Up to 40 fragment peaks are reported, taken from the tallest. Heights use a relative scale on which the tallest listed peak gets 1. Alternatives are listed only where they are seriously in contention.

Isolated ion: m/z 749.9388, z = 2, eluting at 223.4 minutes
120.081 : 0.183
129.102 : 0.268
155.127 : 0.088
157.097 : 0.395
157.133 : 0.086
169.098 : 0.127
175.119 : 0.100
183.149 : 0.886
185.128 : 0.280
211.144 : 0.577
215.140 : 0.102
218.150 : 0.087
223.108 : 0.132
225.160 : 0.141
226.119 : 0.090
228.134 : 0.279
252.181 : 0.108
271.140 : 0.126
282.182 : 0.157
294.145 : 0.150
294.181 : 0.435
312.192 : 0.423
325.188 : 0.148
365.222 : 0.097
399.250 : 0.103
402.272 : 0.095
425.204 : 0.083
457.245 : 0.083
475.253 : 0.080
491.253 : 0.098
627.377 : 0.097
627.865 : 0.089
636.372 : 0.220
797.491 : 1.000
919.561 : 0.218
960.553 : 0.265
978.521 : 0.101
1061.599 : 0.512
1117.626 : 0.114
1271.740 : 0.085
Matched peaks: 218.15 (y2) | 402.27 (y4) | 797.49 (y8) | 399.25 (y8 2+) | 960.55 (y9) | 1061.60 (y10) | 1271.74 (y12) | 636.37 (y12 2+) | 157.10 (b1) | 228.13 (b2) | 325.19 (b3) | 627.87 (y12-NH3 2+) | 129.10 (a1) | 157.13 (int LA-CO) | 169.10 (int AP) | 183.15 (int PI-CO) | 185.13 (int LA) | 211.14 (int PI) | 215.14 (int IT) | 226.12 (int PQ) | 282.18 (int API) | 294.18 (int PIT-H2O) | 312.19 (int PIT) | 475.25 (int PITY)
ID: (carb)-LAPITYPQGLALAK 99%
PTMs: carbamylation on the N-terminus | Mass error: +5.0 ppm | Observed mass: 1497.863 Da | Order taken from the database: P7-L10, A11-L12, A13-K14

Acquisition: Origin (species): Homo sapiens. Experimental condition: material: formalin-fixed paraffin-embedded tumor tissue; clinical group: diffuse large B-cell lymphoma; mixed: patient tumor and super-SILAC cell line standard; extract: tryptic peptides, strong anion exchange fractionation. Proteins were digested with trypsin. How were the ions fragmented? By HCD.